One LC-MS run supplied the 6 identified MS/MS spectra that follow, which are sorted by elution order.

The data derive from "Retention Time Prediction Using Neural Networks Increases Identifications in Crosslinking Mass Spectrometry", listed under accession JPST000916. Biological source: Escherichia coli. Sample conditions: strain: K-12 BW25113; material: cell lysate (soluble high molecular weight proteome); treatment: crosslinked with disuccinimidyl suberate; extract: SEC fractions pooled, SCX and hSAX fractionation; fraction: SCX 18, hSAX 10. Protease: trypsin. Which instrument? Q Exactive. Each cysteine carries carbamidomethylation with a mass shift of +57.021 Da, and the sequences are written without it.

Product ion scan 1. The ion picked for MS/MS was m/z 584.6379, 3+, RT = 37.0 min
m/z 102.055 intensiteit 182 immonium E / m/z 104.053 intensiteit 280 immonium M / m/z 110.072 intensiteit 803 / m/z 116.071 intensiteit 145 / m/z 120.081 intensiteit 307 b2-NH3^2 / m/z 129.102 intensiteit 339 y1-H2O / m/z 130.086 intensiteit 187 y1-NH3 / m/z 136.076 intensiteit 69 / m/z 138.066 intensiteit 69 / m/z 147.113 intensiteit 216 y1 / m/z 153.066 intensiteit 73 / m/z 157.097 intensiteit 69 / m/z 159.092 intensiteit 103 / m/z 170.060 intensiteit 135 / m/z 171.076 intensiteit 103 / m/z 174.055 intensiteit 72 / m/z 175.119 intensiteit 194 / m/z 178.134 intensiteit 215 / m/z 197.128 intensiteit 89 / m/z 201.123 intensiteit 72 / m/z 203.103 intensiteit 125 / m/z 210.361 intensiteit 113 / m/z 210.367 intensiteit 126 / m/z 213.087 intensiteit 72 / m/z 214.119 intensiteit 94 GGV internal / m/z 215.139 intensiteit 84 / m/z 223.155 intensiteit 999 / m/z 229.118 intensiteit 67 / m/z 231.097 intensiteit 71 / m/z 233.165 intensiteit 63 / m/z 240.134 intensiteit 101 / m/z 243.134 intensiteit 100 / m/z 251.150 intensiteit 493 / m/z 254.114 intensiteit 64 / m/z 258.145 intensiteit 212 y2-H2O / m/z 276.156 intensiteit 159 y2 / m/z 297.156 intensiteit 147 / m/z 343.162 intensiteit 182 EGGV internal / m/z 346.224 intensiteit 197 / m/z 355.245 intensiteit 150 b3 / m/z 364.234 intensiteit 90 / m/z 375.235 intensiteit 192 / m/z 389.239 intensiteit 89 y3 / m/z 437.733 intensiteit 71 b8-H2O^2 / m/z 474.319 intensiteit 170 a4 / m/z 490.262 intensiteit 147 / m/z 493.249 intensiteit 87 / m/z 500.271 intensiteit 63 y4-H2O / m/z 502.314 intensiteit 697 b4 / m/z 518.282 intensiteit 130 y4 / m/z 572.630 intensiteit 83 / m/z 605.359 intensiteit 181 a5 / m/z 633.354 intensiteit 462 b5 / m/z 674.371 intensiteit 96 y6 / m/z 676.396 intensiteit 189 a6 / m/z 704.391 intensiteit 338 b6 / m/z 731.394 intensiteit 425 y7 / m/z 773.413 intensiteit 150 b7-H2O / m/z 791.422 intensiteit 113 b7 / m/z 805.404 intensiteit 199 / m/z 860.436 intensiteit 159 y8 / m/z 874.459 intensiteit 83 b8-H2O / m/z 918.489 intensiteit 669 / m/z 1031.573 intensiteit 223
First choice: RVVFMASTEGGVEIEK
Estimated probability: 99%
Mods: none | Formula: C76H126N20O25S | From protein: Succinate--CoA ligase [ADP-forming] subunit beta (sucC, P0A838) | Position in protein: 120-135 | Order taken from the database: R1-V3, G11-V12

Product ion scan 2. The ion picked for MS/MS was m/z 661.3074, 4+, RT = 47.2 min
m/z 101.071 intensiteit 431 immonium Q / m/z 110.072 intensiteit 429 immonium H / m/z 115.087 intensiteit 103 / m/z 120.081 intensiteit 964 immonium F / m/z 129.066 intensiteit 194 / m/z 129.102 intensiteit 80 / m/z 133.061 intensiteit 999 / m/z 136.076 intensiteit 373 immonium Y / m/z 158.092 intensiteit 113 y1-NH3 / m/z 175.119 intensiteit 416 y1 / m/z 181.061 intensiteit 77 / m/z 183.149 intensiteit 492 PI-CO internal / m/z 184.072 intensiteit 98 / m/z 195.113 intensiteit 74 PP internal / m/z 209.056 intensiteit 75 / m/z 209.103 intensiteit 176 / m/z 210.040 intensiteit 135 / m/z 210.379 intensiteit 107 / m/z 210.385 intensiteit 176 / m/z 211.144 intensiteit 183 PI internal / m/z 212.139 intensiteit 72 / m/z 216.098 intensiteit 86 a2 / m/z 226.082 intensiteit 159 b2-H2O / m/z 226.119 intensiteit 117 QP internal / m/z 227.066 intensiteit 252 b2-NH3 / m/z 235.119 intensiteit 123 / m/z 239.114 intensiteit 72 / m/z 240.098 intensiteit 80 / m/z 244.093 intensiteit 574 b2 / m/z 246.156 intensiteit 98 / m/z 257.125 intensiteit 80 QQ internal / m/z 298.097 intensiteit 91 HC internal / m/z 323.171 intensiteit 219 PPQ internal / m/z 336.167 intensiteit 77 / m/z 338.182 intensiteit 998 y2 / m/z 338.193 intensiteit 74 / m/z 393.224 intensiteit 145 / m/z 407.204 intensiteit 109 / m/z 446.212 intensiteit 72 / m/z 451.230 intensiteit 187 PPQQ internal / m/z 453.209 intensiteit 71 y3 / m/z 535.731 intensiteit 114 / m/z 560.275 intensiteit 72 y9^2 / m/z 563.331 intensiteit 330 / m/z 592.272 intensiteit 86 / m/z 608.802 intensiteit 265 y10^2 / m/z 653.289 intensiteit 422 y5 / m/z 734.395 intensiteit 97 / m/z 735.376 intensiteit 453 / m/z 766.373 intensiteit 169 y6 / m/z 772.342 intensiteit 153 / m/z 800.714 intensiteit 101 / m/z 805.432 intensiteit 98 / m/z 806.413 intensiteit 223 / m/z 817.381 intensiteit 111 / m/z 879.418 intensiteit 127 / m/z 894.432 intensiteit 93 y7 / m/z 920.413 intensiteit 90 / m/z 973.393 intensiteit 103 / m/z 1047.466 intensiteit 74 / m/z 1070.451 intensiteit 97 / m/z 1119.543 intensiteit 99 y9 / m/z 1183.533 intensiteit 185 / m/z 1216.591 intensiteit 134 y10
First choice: DQPIFDYHCHLPPQQIAEDYR
Estimated probability: 90%
Mods: only the fixed ones | Formula: C118H168N32O36S | From protein: Uronate isomerase (uxaC, Q8XAI7) | Position in protein: 26-46 | Order taken from the database: D1-Q2, P3-L11, P13-Q14, A17-E18

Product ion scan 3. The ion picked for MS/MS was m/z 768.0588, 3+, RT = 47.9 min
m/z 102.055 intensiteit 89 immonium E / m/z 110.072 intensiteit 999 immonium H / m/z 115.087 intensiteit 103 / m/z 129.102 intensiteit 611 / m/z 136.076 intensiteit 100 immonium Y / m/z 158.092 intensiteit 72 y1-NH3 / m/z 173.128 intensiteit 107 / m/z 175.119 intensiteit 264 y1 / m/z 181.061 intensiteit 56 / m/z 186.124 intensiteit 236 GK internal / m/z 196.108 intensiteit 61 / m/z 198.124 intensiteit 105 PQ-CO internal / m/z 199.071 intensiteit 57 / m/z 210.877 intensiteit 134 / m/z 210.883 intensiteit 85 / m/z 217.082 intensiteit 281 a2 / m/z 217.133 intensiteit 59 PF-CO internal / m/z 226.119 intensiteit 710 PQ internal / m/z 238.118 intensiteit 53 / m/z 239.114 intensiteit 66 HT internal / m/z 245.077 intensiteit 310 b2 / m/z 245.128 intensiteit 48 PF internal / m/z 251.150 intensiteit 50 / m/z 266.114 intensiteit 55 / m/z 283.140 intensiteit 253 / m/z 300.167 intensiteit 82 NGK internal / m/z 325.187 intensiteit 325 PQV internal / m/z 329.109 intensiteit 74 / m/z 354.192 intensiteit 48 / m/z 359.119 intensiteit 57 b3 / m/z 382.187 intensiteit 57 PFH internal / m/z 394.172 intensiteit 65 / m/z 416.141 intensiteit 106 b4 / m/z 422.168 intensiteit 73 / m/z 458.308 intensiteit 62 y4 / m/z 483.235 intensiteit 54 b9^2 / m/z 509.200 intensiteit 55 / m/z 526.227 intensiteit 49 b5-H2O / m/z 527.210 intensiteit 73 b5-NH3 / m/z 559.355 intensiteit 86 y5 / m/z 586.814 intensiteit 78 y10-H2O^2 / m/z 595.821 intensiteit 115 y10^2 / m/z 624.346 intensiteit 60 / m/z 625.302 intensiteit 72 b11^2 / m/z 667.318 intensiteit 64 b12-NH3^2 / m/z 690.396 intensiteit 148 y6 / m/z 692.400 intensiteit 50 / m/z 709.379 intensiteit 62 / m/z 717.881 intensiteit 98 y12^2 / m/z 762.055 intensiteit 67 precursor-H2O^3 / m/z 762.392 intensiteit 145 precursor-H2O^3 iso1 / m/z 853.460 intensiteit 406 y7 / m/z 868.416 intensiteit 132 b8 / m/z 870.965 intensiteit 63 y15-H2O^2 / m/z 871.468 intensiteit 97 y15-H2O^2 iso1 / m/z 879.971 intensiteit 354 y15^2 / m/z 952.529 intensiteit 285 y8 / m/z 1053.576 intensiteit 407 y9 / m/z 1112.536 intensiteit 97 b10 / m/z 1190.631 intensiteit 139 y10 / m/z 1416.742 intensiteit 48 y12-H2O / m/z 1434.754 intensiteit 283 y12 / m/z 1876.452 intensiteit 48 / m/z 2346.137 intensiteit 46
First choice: DENGKPQVPFHTVYMTGLIR
Estimated probability: 99%
Mods: none | Formula: C103H160N28O30S | From protein: Valine--tRNA ligase (valS, Q8XCB3) | Position in protein: 529-548 | Order taken from the database: D1-E2, P6-V8, G17-I19

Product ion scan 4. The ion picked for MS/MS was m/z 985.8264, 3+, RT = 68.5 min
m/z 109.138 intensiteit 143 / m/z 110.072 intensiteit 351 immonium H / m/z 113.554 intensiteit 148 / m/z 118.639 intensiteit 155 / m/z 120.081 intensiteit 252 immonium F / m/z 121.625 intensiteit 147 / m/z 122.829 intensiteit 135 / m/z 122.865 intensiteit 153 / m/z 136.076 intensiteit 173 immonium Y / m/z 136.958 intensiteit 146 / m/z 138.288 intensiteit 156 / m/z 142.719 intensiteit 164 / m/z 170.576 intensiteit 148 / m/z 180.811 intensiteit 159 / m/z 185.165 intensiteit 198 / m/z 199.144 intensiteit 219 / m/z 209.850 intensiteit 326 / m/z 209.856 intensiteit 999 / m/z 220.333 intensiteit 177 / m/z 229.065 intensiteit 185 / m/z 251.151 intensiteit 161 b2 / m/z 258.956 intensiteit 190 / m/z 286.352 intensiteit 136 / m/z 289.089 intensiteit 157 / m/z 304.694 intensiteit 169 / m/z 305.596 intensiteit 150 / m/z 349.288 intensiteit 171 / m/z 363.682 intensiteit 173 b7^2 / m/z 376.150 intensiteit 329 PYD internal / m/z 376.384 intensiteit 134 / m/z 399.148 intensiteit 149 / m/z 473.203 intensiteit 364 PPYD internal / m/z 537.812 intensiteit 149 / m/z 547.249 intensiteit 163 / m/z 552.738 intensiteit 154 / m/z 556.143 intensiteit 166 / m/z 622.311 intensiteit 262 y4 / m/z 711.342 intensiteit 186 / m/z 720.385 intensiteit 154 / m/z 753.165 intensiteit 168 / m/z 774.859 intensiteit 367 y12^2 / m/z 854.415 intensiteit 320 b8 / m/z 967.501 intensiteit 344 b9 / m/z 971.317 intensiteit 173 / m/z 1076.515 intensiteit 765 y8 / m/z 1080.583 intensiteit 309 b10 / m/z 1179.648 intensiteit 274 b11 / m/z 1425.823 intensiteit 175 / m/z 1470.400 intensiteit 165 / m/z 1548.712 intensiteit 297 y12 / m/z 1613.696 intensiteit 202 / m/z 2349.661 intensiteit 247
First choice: HLGVGFDQLLVVEPPYDPELDFHYR
Estimated probability: 90%
Mods: none | Formula: C139H199N33O39 | From protein: Diaminopimelate epimerase (dapF, P0A6K2) | Position in protein: 37-61 | Order taken from the database: H1-L2, G3-D7, V12-E13, P14-D17, P18-D21, F22-R25

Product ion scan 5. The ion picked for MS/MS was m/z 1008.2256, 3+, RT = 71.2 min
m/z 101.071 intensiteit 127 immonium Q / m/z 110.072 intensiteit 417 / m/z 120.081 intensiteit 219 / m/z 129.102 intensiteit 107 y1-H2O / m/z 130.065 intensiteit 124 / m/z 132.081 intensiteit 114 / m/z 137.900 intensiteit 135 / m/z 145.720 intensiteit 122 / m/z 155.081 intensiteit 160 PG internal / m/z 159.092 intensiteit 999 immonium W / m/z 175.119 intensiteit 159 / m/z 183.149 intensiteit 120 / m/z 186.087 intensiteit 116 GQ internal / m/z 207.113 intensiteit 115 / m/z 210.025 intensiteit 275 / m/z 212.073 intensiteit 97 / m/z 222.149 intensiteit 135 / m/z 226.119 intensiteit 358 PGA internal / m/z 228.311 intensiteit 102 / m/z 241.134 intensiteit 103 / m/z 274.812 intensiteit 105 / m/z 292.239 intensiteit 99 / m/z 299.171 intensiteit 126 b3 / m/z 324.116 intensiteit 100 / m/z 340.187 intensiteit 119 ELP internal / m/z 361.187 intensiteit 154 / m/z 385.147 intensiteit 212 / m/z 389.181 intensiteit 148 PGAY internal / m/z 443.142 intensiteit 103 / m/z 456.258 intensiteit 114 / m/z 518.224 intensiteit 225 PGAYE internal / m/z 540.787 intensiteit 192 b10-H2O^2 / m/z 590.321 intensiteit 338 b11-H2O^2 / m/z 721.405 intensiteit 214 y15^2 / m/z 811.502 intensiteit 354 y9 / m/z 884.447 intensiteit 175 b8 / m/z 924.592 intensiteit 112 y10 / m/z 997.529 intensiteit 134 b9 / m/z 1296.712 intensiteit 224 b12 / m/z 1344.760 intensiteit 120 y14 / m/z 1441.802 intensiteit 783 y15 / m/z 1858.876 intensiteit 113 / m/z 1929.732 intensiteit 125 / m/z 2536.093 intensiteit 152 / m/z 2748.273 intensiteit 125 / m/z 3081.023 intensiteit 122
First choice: IGQVKDENITVVWVPGAYELPLAAGALAK
Estimated probability: 90%
Mods: none | Formula: C140H224N34O40 | From protein: 6,7-dimethyl-8-ribityllumazine synthase (ribH, P61717) | Position in protein: 41-69 | Order taken from the database: I1-Q3, V4-N8, T10-V12, W13-V14, G16-E19, P21-K29

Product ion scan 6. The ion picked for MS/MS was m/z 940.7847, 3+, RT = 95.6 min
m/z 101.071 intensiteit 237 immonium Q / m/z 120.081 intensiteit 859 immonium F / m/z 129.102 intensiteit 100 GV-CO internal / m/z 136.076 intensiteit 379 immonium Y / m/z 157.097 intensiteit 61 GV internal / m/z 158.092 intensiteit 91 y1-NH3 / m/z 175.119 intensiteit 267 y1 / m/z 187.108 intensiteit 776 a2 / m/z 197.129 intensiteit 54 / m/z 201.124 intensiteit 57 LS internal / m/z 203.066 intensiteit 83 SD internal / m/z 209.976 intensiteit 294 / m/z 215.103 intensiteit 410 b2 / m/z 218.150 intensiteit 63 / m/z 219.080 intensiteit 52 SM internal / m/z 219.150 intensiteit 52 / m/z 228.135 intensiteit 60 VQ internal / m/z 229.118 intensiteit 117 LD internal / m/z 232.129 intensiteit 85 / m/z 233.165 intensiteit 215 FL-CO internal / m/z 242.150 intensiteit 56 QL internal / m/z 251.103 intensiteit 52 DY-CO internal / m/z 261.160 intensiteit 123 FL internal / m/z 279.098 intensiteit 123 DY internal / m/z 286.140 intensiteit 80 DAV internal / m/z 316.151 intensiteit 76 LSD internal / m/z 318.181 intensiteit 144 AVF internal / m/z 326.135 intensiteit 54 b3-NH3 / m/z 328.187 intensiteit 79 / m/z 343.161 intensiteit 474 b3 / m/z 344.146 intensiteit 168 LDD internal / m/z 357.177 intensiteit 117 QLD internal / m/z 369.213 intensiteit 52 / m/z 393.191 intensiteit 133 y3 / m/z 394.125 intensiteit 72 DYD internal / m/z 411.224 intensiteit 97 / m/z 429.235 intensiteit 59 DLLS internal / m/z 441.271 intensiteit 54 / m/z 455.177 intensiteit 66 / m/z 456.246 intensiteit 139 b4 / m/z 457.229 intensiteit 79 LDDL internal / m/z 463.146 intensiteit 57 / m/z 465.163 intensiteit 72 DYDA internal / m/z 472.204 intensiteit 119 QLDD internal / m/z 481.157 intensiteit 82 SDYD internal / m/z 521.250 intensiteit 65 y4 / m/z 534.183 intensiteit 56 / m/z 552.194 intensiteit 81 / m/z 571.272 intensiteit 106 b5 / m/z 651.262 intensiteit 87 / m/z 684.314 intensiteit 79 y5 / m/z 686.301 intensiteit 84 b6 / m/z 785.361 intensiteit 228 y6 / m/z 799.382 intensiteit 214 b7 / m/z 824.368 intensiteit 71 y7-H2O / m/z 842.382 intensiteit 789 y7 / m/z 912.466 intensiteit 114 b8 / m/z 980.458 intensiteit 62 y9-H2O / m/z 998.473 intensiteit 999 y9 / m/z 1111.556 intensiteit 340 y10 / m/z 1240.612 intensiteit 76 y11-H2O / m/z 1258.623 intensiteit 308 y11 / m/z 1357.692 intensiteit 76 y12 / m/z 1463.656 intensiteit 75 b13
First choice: DVQLDDLLSDYDAVFLGVGTYQSMR
Estimated probability: 99%
Mods: none | Formula: C124H190N30O43S | From protein: Glutamate synthase [NADPH] small chain (gltD, P09832) | Position in protein: 222-246 | Order taken from the database: D1-V2, S9-A13, G17-V18, S23-M24